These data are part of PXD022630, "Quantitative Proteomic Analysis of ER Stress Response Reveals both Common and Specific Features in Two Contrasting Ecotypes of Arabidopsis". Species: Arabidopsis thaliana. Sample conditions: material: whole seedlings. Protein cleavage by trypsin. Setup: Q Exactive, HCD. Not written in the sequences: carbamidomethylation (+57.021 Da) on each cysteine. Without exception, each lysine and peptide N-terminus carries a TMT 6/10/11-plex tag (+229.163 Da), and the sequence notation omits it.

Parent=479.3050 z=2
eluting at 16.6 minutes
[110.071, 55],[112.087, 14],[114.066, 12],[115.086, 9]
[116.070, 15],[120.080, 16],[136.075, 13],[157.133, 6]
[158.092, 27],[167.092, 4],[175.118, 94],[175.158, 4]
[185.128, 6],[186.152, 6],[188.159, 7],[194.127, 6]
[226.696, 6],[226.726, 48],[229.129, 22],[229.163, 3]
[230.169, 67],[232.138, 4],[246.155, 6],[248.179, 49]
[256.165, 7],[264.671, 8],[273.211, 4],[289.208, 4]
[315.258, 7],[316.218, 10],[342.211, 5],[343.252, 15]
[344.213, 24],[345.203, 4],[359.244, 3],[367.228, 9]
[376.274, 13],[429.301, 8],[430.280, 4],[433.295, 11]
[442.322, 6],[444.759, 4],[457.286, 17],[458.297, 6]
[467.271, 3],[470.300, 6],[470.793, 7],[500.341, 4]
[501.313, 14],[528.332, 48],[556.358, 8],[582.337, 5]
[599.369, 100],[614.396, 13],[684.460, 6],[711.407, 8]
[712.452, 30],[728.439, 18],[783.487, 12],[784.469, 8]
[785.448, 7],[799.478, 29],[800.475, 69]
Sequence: NLAALAR (confidence 0.99)
Formula: C39[13C]4H77N12[15N]O11
Error: -1.6 ppm
Matched intensity: 51%
Backbone bonds with an ion: 6 of 6
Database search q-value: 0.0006
Order not fixed by the main ion series: none
Interpreted peaks:
175.118  y1
246.155  y2
430.280  y4
501.313  y5
614.396  y6
344.213  b1
528.332  b3
599.369  b4
712.452  b5
783.487  b6
158.092  y1-NH3
229.129  y2-NH3
342.211  y3-NH3
582.337  b4-NH3
316.218  a1
429.301  a2
500.341  a3
684.460  a5
470.300  prec-H2O^2
470.793  prec-NH3^2
157.133  int(LA-CO)
185.128  int(LA)
256.165  int(LAA)
112.087  imm R-NH3
230.169  cleaved tag